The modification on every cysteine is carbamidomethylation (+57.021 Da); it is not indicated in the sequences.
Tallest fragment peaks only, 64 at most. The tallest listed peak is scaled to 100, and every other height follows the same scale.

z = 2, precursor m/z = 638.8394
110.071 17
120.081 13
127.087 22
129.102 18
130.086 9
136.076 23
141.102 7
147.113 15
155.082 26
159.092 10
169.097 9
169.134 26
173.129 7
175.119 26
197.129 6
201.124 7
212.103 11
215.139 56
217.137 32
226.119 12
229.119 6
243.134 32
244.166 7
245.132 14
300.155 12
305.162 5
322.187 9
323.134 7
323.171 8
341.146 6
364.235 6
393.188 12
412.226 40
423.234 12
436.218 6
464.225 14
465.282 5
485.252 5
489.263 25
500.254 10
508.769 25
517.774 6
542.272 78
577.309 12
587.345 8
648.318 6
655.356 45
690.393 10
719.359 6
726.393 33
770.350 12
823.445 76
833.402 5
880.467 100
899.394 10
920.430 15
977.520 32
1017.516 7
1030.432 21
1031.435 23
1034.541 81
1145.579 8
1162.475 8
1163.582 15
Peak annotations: {"y(1) +R": 175.119, "y(2) +F": 322.187, "y(3) +Y": 485.252, "y(4) +G": 542.272, "y(5) +L": 655.356, "y(6) +A": 726.393, "y(7) +P": 823.445, "y(7)++": 412.226, "y(8) +G": 880.467, "y(9) +P": 977.520, "y(9)++": 489.263, "y(10) +G": 1034.541, "y(10)++": 517.774, "y(11) +E": 1163.582, "b(2) +LE": 243.134, "b(3) +G": 300.155, "y(2)-NH3": 305.162, "y(10)-NH3": 1017.516, "y(11)-H2O": 1145.579, "b(5)-H2O": 436.218, "a(2)": 215.139, "int GP-CO": 127.087, "int PA-CO": 141.102, "int GP": 155.082, "int PA": 169.097, "int GPG": 212.103, "int GPA": 226.119, "int PGPA": 323.171, "int EGPG": 341.146, "imm F": 120.081, "imm Y": 136.076}
Matches:
1) LEGPGPALGYFR (99%)
Elemental formula: C60H89N15O16
Species: Homo sapiens
Measured neutral mass: 1275.664 Da
Order not fixed by the main ion series: none

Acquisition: The sample was taken from Homo sapiens. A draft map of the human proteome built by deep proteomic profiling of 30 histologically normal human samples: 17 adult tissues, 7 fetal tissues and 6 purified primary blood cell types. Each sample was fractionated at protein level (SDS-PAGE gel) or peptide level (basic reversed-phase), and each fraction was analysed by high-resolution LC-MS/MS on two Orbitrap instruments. Sample details: clinical group: histologically normal; time: adult; material: ovary; extract: SDS-PAGE gel protein fractionation; method: gel fractionation, LTQ Orbitrap Elite; fraction: 09. Protease used: trypsin. Fragmentation: HCD.